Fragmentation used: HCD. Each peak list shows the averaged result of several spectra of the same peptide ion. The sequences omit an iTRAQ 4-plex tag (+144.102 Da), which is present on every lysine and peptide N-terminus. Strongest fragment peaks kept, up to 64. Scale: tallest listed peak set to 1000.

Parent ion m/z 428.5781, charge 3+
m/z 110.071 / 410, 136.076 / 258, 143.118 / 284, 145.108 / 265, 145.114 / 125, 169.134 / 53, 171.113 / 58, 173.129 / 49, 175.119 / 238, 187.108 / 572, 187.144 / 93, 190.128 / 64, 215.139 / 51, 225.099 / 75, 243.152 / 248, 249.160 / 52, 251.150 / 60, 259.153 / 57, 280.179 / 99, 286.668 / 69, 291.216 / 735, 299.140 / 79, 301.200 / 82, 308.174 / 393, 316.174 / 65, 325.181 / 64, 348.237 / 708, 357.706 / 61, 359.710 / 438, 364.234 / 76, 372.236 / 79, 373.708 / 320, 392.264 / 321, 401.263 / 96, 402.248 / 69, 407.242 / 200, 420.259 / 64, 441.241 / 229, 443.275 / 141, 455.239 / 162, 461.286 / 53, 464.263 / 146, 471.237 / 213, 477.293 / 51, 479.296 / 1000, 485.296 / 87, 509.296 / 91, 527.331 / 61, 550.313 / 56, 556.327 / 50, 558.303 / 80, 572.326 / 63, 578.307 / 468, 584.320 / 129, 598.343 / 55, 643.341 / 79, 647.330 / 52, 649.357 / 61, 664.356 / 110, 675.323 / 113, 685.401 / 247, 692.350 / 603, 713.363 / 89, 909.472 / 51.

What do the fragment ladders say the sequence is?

Precursor neutral mass is 1282.712 Da (m/z 428.5781, charge state 3+).

y ions: C-terminus first, starting mass water plus a proton (19.018):
y1 291.216: +272.198 = K(+144.10)
y2 392.264: +101.048 = T
y3 479.296: +87.032 = S
Final y -> MH+: 804.42 = a stretch of undetermined residues

The b-ion series, read from the N-terminus, with a start of 1.007 (one proton):
b1 308.174: +307.167 = Y with the terminal +144.10
b2 407.242: +99.068 = V
b3 464.263: +57.021 = G
b4 578.307: +114.044 = N
b5 692.350: +114.043 = N

The complement of y 479.296 lies 113.08 from b 692.350: L/I

Calculated mass 1282.712 Da; matched peptide YVGNNISTK. The masses do not tell L from I, so that choice is not read from the ladders.

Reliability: high
Fragment ions: y1+ 291.216, y2+ 392.264, y3+ 479.296, b1+ 308.174, b2+ 407.242, b3+ 464.263, b4+ 578.307, b5+ 692.350, y3-H2O+ 461.286, b5-NH3+ 675.323, a1+ 280.179, a4+ 550.313, a5+ 664.356, imm. Y 136.076, whole tag 145.108